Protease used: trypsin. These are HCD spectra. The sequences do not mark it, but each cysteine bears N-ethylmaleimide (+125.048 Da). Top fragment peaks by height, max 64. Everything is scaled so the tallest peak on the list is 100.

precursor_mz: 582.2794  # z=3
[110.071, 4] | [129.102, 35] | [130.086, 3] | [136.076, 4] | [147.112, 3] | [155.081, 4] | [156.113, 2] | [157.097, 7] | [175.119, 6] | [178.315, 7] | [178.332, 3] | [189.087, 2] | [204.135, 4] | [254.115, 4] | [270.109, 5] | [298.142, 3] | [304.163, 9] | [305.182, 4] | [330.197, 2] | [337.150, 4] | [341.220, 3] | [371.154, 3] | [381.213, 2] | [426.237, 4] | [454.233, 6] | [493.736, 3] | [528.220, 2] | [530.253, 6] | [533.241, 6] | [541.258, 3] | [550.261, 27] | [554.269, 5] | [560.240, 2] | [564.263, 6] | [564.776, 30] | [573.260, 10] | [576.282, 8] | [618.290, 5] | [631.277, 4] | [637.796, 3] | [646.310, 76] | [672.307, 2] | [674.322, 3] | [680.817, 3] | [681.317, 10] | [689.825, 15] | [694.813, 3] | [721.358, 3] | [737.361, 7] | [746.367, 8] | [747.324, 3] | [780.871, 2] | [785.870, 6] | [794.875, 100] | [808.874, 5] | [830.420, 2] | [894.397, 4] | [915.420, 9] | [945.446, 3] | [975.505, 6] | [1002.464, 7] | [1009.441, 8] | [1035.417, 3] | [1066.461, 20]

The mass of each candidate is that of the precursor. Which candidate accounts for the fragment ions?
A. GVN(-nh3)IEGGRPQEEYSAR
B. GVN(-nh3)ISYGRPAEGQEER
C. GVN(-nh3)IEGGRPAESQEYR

B. Compare the matched b and y ions: 7 for A, 16 for B and 8 for C.

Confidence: fairly high
Peak annotations: 175.119 [y1], 304.163 [y2], 618.290 [y5], 747.324 [y6], 915.420 [y8], 564.776 [y10^2+], 646.310 [y11^2+], 689.825 [y12^2+], 746.367 [y13^2+], 794.875 [y14^2+], 530.253 [y14^3+], 157.097 [b2], 254.115 [b3], 454.233 [b5], 674.322 [b7], 830.420 [b8], 785.870 [b15^2+], 637.796 [y11-NH3^2+], 680.817 [y12-H2O^2+], 681.317 [y12-NH3^2+], 737.361 [y13-H2O^2+], 129.102 [a2], 426.237 [a5], 576.282 [prec-H2O^3+], 298.142 [internal N(-nh3)IS], 136.076 [imm. Y]